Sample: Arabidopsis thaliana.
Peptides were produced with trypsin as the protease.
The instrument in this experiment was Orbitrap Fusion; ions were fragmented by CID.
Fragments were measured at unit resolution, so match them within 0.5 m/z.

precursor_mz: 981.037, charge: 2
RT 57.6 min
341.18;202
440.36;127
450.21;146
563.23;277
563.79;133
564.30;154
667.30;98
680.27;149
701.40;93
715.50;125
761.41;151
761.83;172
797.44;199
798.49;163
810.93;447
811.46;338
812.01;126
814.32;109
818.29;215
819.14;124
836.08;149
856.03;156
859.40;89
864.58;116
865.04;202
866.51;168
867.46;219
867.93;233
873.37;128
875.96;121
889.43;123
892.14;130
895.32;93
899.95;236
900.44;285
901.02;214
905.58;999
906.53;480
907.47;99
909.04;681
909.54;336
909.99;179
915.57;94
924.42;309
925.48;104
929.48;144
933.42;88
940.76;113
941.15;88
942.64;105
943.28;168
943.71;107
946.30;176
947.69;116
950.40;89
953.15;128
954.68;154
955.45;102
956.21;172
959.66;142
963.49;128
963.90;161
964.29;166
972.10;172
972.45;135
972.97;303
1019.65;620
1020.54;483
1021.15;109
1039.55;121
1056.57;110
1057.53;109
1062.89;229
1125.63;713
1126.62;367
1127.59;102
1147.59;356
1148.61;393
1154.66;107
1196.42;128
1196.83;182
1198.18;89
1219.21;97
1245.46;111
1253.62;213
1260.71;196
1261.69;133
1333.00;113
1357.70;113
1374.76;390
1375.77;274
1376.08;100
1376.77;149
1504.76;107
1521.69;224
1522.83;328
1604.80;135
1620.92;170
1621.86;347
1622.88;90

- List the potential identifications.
  NLIVFNLQNPQTEFKR
Assignment confidence: firm

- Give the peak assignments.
  y3 +FKR = 450.21, y5 +TE = 680.27, y7 +PQ = 905.58, y8 +N = 1019.65, y9 +Q = 1147.59, y10 +L = 1260.71, y11 +N = 1374.76, y12 +F = 1521.69, y12 2+ = 761.41, y13 +V = 1620.92, y13 2+ = 810.93, y14 2+ +I = 867.46, b3 +NLI = 341.18, b4 +V = 440.36, b6 +FN = 701.40, b7 +L = 814.32, b8 +Q = 942.64, b9 +N = 1056.57, y11-NH3 = 1357.70, y12-NH3 = 1504.76, b7-NH3 = 797.44, b9-NH3 = 1039.55, p-H2O 2+ = 972.10, p-NH3 2+ = 972.97, y7 isotope = 906.53, y8 isotope = 1020.54, y10 isotope = 1261.69, y11 isotope = 1375.77

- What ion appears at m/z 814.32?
  m/z 814.32 is identified as b7, representing the first 7 residues (NLIVFNL), charge 1+.

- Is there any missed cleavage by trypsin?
  After K15; 1 in total.

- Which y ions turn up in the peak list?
  y3, y5, y7, y8, y9, y10, y11, y12, y13 and y14.

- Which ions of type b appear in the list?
  b3, b4, b6, b7, b8 and b9.